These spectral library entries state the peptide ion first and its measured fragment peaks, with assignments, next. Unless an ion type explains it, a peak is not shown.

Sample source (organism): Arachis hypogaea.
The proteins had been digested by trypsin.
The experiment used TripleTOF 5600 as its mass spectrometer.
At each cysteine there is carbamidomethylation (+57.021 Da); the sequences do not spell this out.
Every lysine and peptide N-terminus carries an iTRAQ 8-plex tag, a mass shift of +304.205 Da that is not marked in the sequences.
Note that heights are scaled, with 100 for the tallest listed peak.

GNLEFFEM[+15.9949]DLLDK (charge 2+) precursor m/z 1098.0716
* 305.208 = 2 whole tag
* 362.232 = 3 b1
* 451.317 = 15 y1
* 476.283 = 3 b2
* 561.361 = 2 a3
* 566.337 = 4 y2
* 589.364 = 4 b3
* 679.417 = 2 y3
* 718.399 = 8 b4
* 792.513 = 4 y4
* 837.468 = 2 a5
* 865.462 = 3 b5
* 907.524 = 1 y5
* 984.531 = 1 a6
* 1012.534 = 3 b6
* 1013.552 = 1 b6 M+1
* 1054.570 = 1 y6
* 1089.066 = 1 p-H2O++
* 1089.554 = 1 p-NH3++
* 1141.573 = 3 b7
* 1339.640 = 3 b9-CH4SO
* 1403.652 = 2 b9
* 1477.757 = 2 y9
* 2195.135 = 100 p
Reliability: 0.99

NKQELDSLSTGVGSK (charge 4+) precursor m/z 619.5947
* 305.214 = 20 whole tag
* 419.259 = 28 b1
* 451.320 = 48 y1
* 490.310 = 16 b3++
* 538.347 = 31 y2
* 577.369 = 10 y3-H2O
* 595.371 = 100 y3
* 694.425 = 7 y4
* 703.427 = 8 b7-H2O++
* 712.381 = 9 b7++
* 751.467 = 11 y5
* 768.953 = 7 b8++
* 803.435 = 9 b9-H2O++
* 803.485 = 7 int KQEL
* 804.477 = 7 int KQEL M+1
* 851.560 = 8 b2
* 1108.657 = 47 b4
* 1221.731 = 23 b5
* 1336.759 = 63 b6
* 1405.772 = 49 b7-H2O
* 1423.808 = 40 b7
* 1518.837 = 9 b8-H2O
* 1536.851 = 10 b8
* 1606.899 = 10 b9-NH3
* 1623.900 = 13 b9
* 1763.981 = 17 b11-H2O
* 1782.011 = 15 b11
Reliability: 0.99

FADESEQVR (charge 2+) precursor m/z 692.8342
* 175.117 = 7 y1
* 305.213 = 8 whole tag
* 385.229 = 3 y3-NH3
* 402.249 = 4 y3
* 424.284 = 4 a1
* 452.285 = 11 b1
* 618.317 = 9 y5
* 638.352 = 9 b3
* 683.860 = 5 p-H2O++
* 747.379 = 11 y6
* 862.401 = 9 y7
* 933.428 = 7 y8
* 983.467 = 5 b6
* 1210.553 = 3 b8
* 1384.691 = 100 p
Reliability: 0.99

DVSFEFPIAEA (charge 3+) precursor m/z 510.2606
* 102.057 = 10 E immonium
* 183.149 = 28 int PI-CO
* 201.087 = 38 y2-H2O
* 211.147 = 22 int PI
* 217.135 = 9 int FP-CO
* 245.130 = 8 int FP
* 249.127 = 9 int FE-CO
* 259.108 = 5 int FE-H2O
* 277.119 = 15 int FE
* 282.180 = 10 int PIA
* 290.144 = 5 y3
* 305.212 = 4 whole tag
* 364.155 = 6 int SFE
* 411.221 = 10 int PIAE
* 420.237 = 100 b1
* 429.248 = 4 int FPIA
* 491.317 = 13 a2
* 519.310 = 24 b2
* 578.340 = 5 a3
* 588.316 = 35 b3-H2O
* 606.343 = 20 b3
* 725.407 = 7 a4
* 735.408 = 7 b4-H2O
* 753.419 = 13 b4
* 864.448 = 6 b5-H2O
* 882.445 = 71 b5
* 1029.510 = 17 b6
Reliability: 0.99